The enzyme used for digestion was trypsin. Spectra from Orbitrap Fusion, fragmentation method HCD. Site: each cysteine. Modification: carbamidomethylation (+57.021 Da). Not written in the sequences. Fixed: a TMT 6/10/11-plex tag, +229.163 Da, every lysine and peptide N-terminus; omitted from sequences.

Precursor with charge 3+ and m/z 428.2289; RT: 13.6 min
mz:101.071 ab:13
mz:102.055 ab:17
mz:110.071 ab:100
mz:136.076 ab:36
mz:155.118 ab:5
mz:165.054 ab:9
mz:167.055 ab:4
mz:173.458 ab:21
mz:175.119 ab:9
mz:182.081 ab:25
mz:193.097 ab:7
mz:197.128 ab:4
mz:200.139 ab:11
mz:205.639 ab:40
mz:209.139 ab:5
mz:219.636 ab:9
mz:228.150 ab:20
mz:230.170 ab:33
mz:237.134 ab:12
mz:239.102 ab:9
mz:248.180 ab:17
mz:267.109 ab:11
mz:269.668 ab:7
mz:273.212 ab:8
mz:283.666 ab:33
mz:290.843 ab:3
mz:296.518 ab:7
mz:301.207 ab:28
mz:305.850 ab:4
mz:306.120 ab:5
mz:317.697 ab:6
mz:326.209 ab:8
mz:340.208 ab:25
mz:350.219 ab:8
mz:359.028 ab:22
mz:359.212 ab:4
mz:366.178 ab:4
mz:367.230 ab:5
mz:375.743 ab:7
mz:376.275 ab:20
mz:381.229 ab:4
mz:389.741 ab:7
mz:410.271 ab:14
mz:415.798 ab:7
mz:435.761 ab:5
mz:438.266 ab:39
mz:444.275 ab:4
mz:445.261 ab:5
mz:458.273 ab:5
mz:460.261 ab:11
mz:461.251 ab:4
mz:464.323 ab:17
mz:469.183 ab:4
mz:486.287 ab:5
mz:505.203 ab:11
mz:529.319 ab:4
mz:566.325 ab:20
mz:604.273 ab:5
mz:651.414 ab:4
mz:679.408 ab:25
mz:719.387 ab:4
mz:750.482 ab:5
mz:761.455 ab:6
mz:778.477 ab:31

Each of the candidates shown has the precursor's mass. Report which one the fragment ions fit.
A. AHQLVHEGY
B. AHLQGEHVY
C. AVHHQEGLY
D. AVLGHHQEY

Answer A: AHQLVHEGY. Series b and y, matched ions: 14 for A, 7 for B, 2 for C and 2 for D.

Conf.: firm, 99%
Identified fragments: 101.071 is imm Q, 102.055 is imm E, 110.071 is imm H, 136.076 is imm Y, 182.081 is y1, 209.139 is int(VH-CO), 219.636 is b2^2, 230.170 is tag ion, 237.134 is int(VH), 239.102 is y2, 267.109 is int(HE), 273.212 is a1, 283.666 is b3^2, 301.207 is b1, 340.208 is b4^2, 350.219 is int(LVH), 366.178 is int(VHE), 381.229 is b5-NH3^2, 389.741 is b5^2, 410.271 is a2, 438.266 is b2, 458.273 is b6^2, 505.203 is y4, 566.325 is b3, 604.273 is y5, 651.414 is a4, 679.408 is b4, 750.482 is a5, 761.455 is b5-NH3, 778.477 is b5